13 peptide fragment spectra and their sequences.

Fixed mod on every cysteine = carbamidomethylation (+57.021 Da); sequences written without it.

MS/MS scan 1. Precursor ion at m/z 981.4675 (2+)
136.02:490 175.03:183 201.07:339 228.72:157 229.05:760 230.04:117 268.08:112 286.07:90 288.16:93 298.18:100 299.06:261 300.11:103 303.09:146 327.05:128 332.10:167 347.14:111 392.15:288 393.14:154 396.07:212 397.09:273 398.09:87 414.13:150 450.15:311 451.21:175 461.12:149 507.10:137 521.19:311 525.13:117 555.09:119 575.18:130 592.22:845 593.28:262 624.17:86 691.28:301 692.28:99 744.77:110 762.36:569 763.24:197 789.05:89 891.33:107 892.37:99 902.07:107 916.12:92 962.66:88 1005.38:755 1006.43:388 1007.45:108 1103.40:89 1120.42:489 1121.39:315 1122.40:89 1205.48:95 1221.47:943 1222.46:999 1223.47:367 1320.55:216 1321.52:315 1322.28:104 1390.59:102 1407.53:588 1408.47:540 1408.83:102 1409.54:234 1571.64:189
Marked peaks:
136.02,Y immonium
175.03,y1
201.07,a2
229.05,b2
286.07,y2-NH3
303.09,y2
392.15,b3
450.15,y3
521.19,y4
555.09,b4
575.18,y5-NH3
592.22,y5
593.28,y5 isotope
624.17,b5-H2O
691.28,y6
692.28,y6 isotope
762.36,y7
763.24,y7 isotope
891.33,y8
1005.38,y9
1006.43,y9 isotope
1103.40,y10-NH3
1120.42,y10
1121.39,y10 isotope
1221.47,y11
1320.55,y12
1390.59,y13-NH3
1407.53,y13
1408.47,y13 isotope
Rank 1: VEYYSVTDNEAVAAFQR
Estimated probability: 99%

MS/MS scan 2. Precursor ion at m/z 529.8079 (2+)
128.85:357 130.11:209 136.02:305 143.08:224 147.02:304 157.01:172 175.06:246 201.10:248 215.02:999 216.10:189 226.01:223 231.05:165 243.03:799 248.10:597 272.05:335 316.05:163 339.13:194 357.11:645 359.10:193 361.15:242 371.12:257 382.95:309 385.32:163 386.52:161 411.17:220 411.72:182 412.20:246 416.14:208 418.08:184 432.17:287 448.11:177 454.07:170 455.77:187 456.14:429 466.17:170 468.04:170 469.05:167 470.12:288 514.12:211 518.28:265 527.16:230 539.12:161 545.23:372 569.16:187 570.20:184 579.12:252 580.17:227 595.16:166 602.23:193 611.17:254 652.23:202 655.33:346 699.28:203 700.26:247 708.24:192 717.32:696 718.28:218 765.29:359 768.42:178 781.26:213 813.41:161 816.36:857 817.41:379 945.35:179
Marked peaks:
147.02,y1
215.02,a2
231.05,y2-NH3
243.03,b2
248.10,y2
359.10,y7 2+
361.15,y3
371.12,a4
432.17,y4
514.12,b5
545.23,y5
699.28,y7-H2O
700.26,y7-NH3
717.32,y7
718.28,y7 isotope
816.36,y8
817.41,y8 isotope
945.35,y9
Rank 1: LEVGDIAITK
Estimated probability: 99%

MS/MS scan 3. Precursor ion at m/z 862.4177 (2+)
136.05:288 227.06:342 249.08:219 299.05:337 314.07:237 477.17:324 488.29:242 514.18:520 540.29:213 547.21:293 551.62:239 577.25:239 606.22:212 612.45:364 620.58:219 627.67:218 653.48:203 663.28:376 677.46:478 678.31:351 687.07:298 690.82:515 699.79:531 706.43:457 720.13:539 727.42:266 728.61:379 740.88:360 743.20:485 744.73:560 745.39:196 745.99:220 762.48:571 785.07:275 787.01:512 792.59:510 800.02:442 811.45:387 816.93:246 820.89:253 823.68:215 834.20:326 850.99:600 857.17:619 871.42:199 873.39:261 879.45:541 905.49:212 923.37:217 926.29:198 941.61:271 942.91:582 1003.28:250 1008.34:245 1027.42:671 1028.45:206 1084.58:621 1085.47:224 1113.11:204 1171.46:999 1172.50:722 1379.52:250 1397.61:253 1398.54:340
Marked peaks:
299.05,a2
488.29,y4
514.18,y9 2+
577.25,y11-H2O 2+
699.79,y13 2+
727.42,y6-H2O
745.39,y6
873.39,y7
1027.42,y9
1028.45,y9 isotope
1084.58,y10
1085.47,y10 isotope
1171.46,y11
1172.50,y11 isotope
1379.52,y13-H2O
1397.61,y13
Rank 1: YYPESGPGQQEISIR
Estimated probability: 99%

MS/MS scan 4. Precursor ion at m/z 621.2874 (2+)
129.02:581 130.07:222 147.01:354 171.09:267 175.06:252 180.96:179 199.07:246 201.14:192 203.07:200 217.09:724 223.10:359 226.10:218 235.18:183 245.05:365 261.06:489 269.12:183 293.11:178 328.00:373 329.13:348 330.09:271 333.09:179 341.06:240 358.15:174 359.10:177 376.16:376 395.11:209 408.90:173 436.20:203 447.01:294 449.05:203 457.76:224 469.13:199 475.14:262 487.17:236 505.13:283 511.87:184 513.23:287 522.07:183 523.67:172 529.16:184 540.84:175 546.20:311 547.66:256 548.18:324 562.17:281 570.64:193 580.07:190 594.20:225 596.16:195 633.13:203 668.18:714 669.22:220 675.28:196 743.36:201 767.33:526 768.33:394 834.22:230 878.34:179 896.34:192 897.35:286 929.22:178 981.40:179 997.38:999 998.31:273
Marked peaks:
129.02,y1-H2O
147.01,y1
217.09,a2
245.05,b2
261.06,y2
328.00,b3-H2O
359.10,y3-NH3
376.16,y3
475.14,b4
487.17,y4-H2O
505.13,y4
548.18,y9 2+
668.18,y5
669.22,y5 isotope
767.33,y6
878.34,y7-H2O
896.34,y7
981.40,b8
997.38,y8
998.31,y8 isotope
Rank 1: FPTEVYEDNK
Estimated probability: 99%

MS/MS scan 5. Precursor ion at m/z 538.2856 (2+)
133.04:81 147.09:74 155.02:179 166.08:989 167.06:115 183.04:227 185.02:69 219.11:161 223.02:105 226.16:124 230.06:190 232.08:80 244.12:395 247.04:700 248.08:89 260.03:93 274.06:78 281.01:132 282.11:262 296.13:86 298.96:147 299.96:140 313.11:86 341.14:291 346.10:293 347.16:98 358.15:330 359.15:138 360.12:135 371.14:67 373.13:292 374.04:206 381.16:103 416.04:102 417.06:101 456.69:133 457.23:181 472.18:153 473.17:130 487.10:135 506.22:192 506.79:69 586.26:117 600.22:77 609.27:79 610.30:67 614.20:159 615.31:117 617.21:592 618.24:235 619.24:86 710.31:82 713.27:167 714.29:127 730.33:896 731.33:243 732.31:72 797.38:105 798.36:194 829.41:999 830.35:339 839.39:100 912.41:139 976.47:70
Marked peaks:
147.09,y1
219.11,a2
226.16,y2-H2O
244.12,y2
247.04,b2
341.14,y3-NH3
346.10,b3
358.15,y3
457.23,y4
600.22,y5-NH3
617.21,y5
618.24,y5 isotope
713.27,y6-NH3
730.33,y6
731.33,y6 isotope
829.41,y7
830.35,y7 isotope
912.41,b8-NH3
976.47,y8
Rank 1: VM[Oxidation]VICVNPK
Estimated probability: 99%

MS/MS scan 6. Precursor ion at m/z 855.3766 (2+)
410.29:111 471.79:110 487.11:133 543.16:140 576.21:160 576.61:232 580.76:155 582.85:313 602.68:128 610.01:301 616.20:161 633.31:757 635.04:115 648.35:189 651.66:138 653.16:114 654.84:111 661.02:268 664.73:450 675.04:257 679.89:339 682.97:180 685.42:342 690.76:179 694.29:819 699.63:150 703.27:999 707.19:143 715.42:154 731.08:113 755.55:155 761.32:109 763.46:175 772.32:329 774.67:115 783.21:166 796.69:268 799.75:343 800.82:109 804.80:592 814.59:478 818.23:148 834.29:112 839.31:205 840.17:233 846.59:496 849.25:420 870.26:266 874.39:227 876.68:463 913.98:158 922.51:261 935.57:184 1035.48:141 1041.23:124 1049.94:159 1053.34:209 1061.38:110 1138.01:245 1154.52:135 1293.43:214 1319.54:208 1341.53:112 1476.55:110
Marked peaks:
576.21,b5-NH3
610.01,y10 2+
707.19,b6
761.32,y6
818.23,b7-H2O
846.59,parent-H2O 2+
874.39,y7
1319.54,y11
Rank 1: M[Oxidation]NETTNELVENM[Oxidation]PR
Estimated probability: 90%

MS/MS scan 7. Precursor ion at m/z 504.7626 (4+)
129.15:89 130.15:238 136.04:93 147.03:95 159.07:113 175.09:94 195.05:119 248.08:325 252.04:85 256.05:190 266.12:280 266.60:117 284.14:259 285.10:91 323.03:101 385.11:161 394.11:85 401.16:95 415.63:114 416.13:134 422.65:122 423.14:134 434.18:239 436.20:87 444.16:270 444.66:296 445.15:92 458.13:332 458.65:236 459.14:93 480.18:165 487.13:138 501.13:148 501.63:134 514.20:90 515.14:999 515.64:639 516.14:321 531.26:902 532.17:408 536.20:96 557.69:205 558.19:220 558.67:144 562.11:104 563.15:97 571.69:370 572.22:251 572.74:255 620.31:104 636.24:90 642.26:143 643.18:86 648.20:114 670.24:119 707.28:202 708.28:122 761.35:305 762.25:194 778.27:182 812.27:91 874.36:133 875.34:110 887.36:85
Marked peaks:
147.03,y1
159.07,W immonium
248.08,y2
266.12,y4 2+
416.13,y3-H2O
434.18,y3
458.13,b9 2+
514.20,y4-NH3
515.14,b10 2+
531.26,y4
532.17,y4 isotope
571.69,b11 2+
642.26,y5-H2O
707.28,b7
708.28,b7 isotope
761.35,y6
762.25,y6 isotope
778.27,b8
874.36,y7
Rank 1: AAGHQLEAHNLLTEPWTK
Estimated probability: 99%

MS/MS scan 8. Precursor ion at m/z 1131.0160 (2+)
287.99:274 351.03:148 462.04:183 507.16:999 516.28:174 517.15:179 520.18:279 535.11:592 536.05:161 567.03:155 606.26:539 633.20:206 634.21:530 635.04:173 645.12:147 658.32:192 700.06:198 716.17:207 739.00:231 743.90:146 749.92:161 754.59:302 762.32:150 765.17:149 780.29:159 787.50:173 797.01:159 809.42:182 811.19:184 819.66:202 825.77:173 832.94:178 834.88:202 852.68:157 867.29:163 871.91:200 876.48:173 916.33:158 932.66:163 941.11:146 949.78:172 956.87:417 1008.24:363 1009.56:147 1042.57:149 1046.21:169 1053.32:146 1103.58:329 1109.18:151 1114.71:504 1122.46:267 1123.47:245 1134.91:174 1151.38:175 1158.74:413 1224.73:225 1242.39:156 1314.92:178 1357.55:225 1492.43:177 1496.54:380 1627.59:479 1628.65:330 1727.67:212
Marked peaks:
507.16,a5
517.15,b5-H2O
535.11,b5
536.05,b5 isotope
606.26,a6
634.21,b6
635.04,b6 isotope
645.12,y5
765.17,b7
932.66,y16 2+
1122.46,y9
1496.54,y13
1627.59,y14
1628.65,y14 isotope
Rank 1: [Gln->pyro-Glu]-QGNDHVMSSVTYNLSNNLER
Estimated probability: 90%

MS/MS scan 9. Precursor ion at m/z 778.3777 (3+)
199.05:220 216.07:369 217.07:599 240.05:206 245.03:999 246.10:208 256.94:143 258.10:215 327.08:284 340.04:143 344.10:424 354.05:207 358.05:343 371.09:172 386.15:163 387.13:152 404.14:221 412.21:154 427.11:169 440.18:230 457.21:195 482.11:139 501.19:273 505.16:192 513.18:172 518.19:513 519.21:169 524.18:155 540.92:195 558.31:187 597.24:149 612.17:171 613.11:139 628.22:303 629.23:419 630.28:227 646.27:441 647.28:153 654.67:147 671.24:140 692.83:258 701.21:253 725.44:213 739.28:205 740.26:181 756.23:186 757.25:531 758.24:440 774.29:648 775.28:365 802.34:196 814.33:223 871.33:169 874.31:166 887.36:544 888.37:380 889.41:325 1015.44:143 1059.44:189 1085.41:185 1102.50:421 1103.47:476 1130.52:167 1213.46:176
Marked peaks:
217.07,a2
245.03,b2
258.10,y2-H2O
340.04,b3-H2O
358.05,b3
386.15,y3-H2O
404.14,y3
427.11,b4-H2O
501.19,y4-NH3
518.19,y4
519.21,y4 isotope
628.22,y5-H2O
629.23,y5-NH3
630.28,y5-NH3 isotope
646.27,y5
647.28,y5 isotope
701.21,b6
757.25,y6-NH3
774.29,y6
775.28,y6 isotope
814.33,b7
887.36,y7
888.37,y7 isotope
1015.44,y8
1102.50,y9
1103.47,b10
Rank 1: DEISQQLTSTQSQLQQNQEK
Estimated probability: 99%

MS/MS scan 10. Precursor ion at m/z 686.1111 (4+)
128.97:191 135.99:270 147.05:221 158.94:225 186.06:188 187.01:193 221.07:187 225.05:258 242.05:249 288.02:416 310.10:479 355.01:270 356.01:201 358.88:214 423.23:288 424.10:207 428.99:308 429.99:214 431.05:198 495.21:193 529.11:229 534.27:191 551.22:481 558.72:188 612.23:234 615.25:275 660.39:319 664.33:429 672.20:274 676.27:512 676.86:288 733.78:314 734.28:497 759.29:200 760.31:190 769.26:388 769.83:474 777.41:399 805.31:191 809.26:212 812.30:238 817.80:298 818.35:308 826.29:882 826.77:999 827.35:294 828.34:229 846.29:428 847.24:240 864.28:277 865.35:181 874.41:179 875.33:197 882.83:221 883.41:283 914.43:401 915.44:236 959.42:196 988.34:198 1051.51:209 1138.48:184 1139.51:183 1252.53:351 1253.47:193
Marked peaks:
135.99,Y immonium
147.05,y1
158.94,b2
288.02,b3
310.10,y2
423.23,y3
529.11,b5
551.22,y4
612.23,b6-H2O
664.33,y5
676.27,y11 2+
734.28,y12 2+
759.29,b7-H2O
769.83,y13 2+
777.41,y6
826.77,y14 2+
846.29,b16 2+ or b8-H2O
864.28,b8
865.35,b8 isotope
883.41,y15 2+
914.43,y7
915.44,y7 isotope
959.42,b9-H2O
1051.51,y8
1138.48,y9
1252.53,y10
1253.47,y10 isotope
Rank 1: TGELQTFSLLNADVNSHHILQLYK
Estimated probability: 99%

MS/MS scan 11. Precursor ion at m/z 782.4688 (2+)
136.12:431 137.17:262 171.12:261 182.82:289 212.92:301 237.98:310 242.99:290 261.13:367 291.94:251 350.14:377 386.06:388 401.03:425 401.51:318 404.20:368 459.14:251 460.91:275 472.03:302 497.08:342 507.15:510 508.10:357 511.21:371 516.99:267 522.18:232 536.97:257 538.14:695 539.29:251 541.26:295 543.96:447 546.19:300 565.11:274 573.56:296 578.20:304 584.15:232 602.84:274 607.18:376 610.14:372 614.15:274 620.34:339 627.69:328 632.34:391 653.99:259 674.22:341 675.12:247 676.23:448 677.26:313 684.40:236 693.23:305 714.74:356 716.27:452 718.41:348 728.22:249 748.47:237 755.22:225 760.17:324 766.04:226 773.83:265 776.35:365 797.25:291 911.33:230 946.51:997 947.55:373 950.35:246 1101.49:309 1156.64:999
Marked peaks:
136.12,Y immonium
242.99,b2-H2O
261.13,b2
546.19,y4-H2O
748.47,y6
946.51,y8
947.55,y8 isotope
1156.64,y10
Rank 1: IFFPIPTALLYLR
Estimated probability: 90%

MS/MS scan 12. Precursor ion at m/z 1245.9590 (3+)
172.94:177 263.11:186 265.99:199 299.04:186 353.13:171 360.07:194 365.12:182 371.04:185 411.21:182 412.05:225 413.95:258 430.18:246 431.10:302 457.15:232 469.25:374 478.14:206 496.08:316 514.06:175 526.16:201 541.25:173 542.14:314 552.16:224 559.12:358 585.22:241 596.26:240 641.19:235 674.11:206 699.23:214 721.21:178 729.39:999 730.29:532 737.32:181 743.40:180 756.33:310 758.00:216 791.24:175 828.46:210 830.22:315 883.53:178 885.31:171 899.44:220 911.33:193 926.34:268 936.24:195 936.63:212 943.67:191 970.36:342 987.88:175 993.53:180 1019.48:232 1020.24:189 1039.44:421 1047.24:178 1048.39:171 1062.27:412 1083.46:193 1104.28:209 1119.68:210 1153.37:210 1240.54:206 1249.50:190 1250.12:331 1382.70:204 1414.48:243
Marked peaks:
360.07,y3
365.12,y7 2+
431.10,y4
457.15,b5
541.25,y5-H2O
552.16,b6-H2O
559.12,y5
641.19,b7
729.39,y7
730.29,y7 isotope
743.40,y15 2+
756.33,b8
828.46,y8
899.44,y9
936.24,y18 2+
970.36,y10
1039.44,b11
1062.27,b21 2+
1083.46,y11
1249.50,y24 2+
Rank 1: GATNLLADDAPSLPEGETLEQQTADDLAAVGIQAVNK
Estimated probability: 90%

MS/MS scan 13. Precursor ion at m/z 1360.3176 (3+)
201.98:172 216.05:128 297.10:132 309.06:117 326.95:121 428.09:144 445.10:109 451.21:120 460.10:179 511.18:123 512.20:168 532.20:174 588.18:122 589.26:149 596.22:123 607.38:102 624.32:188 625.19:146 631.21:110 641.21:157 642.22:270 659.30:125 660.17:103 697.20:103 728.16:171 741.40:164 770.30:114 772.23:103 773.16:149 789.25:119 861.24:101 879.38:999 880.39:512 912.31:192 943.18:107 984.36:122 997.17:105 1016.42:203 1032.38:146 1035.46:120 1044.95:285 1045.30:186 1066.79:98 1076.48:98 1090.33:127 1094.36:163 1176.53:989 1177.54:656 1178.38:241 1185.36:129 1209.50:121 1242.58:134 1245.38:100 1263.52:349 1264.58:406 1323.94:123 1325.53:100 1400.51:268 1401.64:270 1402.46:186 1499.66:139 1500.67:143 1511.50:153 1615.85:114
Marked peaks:
201.98,b2
428.09,b4-NH3
445.10,b4
451.21,y3
631.21,a6
641.21,b6-H2O
642.22,b6-NH3
659.30,b6
772.23,b7-H2O
773.16,b7-NH3
879.38,y7
880.39,y7 isotope
1035.46,y19-H2O 2+
1044.95,y19 2+
1176.53,y10
1177.54,y10 isotope
1242.58,y23 2+
1263.52,y11
1323.94,y24 2+
1499.66,y13
1500.67,b28 2+
Rank 1: SNNETLMQLTDADYPAQVGPGVYDVHSPSIPTTEYLR
Estimated probability: 90%

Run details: The sample was prepared from Trichodesmium erythraeum IMS101. Trichodesmium erythraeum IMS101 was grown under replete, iron-limited, phosphorus-limited and Fe/P co-limited conditions. Cell lines had been selected under 380 or 750 ppm CO2 for about 7 years. The study compares label-free proteomes across nutrient and CO2 treatments with three biological replicates each. The sample: strain: IMS101. The protein sample was treated with trypsin for digestion. MS used: Orbitrap Fusion. MS2 resolution: low (0.5 m/z tolerance).